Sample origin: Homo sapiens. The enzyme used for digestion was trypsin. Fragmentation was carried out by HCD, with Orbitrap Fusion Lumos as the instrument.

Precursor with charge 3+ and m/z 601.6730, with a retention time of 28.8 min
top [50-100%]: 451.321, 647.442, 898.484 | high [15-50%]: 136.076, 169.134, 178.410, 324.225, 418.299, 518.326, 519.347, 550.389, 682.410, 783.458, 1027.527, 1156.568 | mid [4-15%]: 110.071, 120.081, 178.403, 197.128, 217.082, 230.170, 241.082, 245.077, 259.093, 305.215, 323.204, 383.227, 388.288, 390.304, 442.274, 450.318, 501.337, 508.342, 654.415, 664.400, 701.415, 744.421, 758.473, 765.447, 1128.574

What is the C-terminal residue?
Lysine, i.e. K.

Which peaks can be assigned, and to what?
y1: 451.321
y2: 550.389
y3: 647.442
y3^2: 324.225
b1: 418.299
b2: 519.347
b3: 682.410
b4: 783.458
b5: 898.484
b6: 1027.527
b7: 1156.568
y4-H2O: 758.473
b2-H2O: 501.337
b3-H2O: 664.400
b4-H2O: 765.447
a1: 390.304
a3: 654.415
a7: 1128.574
int. PV-CO: 169.134
int. PV: 197.128
int. TD: 217.082
int. EE-H2O: 241.082
int. DE: 245.077
int. EE: 259.093
imm. Y: 136.076
tag ion: 305.215

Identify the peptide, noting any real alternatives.
(tmtpro)-ITYTDEEPVK(tmtpro) (confidence 99%)

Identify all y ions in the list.
y1, y2 and y3.

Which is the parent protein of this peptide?
Heterogeneous nuclear ribonucleoprotein D-like (HNRNPDL, O14979), residues 279 to 288.